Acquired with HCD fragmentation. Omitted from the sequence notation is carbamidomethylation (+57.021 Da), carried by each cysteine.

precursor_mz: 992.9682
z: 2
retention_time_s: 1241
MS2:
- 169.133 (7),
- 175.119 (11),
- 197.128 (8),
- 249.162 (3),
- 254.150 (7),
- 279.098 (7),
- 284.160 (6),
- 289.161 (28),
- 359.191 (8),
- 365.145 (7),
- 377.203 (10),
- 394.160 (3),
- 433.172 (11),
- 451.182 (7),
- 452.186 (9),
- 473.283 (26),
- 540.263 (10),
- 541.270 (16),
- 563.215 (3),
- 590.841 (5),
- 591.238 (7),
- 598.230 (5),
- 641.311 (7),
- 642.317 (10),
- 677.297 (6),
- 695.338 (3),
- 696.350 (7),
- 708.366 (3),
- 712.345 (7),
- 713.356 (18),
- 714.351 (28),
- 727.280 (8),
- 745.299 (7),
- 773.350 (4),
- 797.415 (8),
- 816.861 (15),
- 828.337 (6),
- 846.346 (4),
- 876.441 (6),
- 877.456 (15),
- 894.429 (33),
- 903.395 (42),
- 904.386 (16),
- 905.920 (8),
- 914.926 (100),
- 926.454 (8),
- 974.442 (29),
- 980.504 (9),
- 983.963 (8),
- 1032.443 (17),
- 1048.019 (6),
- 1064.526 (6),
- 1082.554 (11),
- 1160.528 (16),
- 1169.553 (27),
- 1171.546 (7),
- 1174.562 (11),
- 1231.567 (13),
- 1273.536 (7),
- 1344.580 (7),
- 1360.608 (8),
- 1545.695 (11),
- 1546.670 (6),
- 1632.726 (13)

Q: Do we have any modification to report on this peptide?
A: None to report.

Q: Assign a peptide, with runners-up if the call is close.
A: GVPVSGQEAKEPESWDGGR, firm

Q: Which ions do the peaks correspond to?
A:
ion	m/z
y17++	914.93
y8	903.40
y3	289.16
y9	1032.44
y10	1160.53
y15++	816.86
y15	1632.73
y11	1231.57
b11	1082.55
y14	1545.70
y1	175.12
y12	1360.61
parent-H2O++	983.96
internal VP	197.13
b18++	905.92
internal VP-CO	169.13
b3	254.15
b11-H2O	1064.53
y6	677.30
internal PVS	284.16
y14++	773.35

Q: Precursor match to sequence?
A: The calculated m/z equals 992.9716; accordingly, the error equals -3.4 ppm.